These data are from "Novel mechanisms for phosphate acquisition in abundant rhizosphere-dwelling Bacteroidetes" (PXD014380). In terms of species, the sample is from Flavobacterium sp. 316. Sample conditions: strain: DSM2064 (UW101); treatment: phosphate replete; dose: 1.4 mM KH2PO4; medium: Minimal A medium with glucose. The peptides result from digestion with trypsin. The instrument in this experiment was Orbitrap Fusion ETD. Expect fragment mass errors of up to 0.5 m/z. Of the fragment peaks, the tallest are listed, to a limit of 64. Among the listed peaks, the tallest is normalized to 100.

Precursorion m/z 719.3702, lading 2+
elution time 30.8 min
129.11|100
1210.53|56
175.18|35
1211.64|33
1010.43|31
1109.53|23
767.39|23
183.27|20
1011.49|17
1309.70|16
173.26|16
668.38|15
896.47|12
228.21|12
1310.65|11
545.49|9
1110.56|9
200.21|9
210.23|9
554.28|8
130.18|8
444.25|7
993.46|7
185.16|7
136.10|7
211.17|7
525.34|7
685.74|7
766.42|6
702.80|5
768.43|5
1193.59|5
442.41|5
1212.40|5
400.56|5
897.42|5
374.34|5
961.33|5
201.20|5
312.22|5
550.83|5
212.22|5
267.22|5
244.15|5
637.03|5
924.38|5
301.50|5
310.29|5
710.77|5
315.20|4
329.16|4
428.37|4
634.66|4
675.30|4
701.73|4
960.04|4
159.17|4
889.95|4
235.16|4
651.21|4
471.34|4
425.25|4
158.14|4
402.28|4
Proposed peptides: unassigned
Measured neutral mass: 1436.726 Da